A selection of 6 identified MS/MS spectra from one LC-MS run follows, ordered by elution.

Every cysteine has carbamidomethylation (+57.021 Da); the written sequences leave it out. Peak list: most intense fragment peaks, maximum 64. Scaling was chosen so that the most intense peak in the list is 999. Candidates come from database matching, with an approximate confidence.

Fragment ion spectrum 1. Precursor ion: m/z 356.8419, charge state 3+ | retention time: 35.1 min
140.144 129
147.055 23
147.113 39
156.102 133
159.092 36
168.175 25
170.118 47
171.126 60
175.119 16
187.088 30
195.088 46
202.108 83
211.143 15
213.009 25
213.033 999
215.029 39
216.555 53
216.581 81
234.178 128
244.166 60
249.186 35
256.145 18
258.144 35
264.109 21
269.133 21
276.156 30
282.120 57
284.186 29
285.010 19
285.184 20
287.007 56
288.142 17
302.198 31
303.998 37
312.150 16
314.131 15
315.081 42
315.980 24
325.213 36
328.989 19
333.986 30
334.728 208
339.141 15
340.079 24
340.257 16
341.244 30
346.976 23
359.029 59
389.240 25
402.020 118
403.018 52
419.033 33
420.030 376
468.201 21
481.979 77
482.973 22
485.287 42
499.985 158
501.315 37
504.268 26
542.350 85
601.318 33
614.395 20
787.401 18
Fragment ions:
y1 +K: 147.113
y2 +E: 276.156
y3 +I: 389.240
y4 +D: 504.268
y5 +P: 601.318
y6 +W: 787.401
b3 +SGH: 282.120
b4 +W: 468.201
y2-H2O: 258.144
b3-H2O: 264.109
Imm-W: 159.092
Matches:
1) SGHWPDIEK: probable, 90%
Calculated monoisotopic mass: 1067.5036 Da
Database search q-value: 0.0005
Order not shown by the fragments: S1-H3

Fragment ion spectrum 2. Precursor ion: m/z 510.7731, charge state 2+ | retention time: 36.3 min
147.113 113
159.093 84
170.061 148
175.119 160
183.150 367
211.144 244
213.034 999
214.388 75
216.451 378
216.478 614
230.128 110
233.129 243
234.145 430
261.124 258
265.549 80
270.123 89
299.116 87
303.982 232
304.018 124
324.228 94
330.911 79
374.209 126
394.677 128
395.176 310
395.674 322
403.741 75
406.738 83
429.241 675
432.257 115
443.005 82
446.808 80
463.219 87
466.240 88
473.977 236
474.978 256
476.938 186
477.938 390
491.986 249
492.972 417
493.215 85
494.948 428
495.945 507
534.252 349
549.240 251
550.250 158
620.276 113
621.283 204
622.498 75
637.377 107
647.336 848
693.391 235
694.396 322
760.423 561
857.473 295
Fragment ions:
y1 +K: 147.113
y2 +S: 234.145
y4 +ND: 463.219
y5 +A: 534.252
y6 +L: 647.336
y7 +I: 760.423
y8 +P: 857.473
y8^2: 429.241
b2 +YP: 261.124
b3 +I: 374.209
a2: 233.129
PIL internal: 324.228
Matches:
1) YPILANDSK: confident, 99%
Calculated monoisotopic mass: 1019.5288 Da
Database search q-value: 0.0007
Order not shown by the fragments: N6-D7

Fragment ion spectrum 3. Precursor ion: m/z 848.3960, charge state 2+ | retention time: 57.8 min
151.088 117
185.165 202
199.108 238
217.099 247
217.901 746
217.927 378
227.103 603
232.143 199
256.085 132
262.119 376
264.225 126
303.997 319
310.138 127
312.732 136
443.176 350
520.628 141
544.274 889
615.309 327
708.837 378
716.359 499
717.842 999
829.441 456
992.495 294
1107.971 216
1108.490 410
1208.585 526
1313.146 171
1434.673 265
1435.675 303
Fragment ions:
y5: 544.274
y6 +A: 615.309
y7 +T: 716.359
y8 +L: 829.441
y9 +Y: 992.495
y11 +TD: 1208.585
y13 +PE: 1434.673
y13^2: 717.842
b2 +FN: 262.119
y13-H2O^2: 708.837
PE-CO internal: 199.108
PE internal: 227.103
PETD internal: 443.176
y13 M+1: 1435.675
Matches:
1) FNPETDYLTAPNGEK: confident, 99%
Calculated monoisotopic mass: 1694.7788 Da
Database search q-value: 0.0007
Order not shown by the fragments: F1-N2, P3-E4, T5-D6, P11-K15

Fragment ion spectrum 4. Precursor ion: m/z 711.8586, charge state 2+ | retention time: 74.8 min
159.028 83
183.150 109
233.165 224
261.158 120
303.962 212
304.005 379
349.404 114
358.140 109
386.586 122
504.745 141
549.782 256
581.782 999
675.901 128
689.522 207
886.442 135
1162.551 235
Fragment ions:
y8^2: 504.745
y10^2 +PG: 581.782
b2 +FL: 261.158
b10: 1162.551
y10-CH4SO^2: 549.782
a2: 233.165
Matches:
1) FLPGPLQDM(+15.99)FNK: probable, 90%
Calculated monoisotopic mass: 1421.7013 Da
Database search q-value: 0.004
Order not shown by the fragments: F1-L2, P3-G4, P5-F10, N11-K12

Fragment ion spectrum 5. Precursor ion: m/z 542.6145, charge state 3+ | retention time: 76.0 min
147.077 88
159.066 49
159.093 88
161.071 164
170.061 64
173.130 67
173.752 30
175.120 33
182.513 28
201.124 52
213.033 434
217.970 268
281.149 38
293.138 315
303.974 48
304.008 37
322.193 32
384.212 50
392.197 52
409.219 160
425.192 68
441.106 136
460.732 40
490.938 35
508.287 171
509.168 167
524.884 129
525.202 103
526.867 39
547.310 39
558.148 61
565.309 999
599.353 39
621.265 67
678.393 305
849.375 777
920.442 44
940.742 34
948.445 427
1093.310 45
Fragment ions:
y1 +R: 175.120
y2 +F: 322.193
y3 +S: 409.219
y4 +V: 508.287
y5 +G: 565.309
y6 +I: 678.393
b5: 621.265
b7 +LD: 849.375
b7^2: 425.192
b8 +V: 948.445
y3-NH3: 392.197
Matches:
1) YGREDLDVIGVSFR: confident, 99%
Calculated monoisotopic mass: 1624.8209 Da
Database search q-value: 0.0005
Order not shown by the fragments: Y1-D5, L6-D7

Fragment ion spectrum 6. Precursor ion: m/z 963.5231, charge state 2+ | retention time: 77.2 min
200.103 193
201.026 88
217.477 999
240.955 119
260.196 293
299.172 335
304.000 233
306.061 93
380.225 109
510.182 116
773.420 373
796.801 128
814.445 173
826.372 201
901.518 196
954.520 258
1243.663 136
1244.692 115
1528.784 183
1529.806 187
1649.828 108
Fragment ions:
y2 +LK: 260.196
y7: 773.420
y8 +K: 901.518
y11 +NID: 1243.663
y14 +GDI: 1528.784
y15^2 +V: 814.445
b2 +QA: 200.103
b3 +V: 299.172
b4-H2O: 380.225
b16-NH3: 1649.828
parent-H2O^2: 954.520
Matches:
1) QAVVGDINIDKPGMIDLK: probable, 90%
Calculated monoisotopic mass: 1925.0292 Da
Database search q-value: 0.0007
Order not shown by the fragments: Q1-A2, G5-I7, N8-D10, P12-D16, L17-K18

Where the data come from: Organism of origin: Danio rerio. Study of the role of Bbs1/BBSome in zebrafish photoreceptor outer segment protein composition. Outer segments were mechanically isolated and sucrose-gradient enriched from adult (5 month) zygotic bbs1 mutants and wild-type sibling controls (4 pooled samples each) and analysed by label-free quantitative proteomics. Sample details: material: photoreceptor outer segments (retina); genotype: wild type sibling; time: adult, 5 months; extract: sucrose gradient enriched outer segments. The protease used was trypsin. Spectra were acquired by HCD fragmentation; the instrument was Q Exactive HF.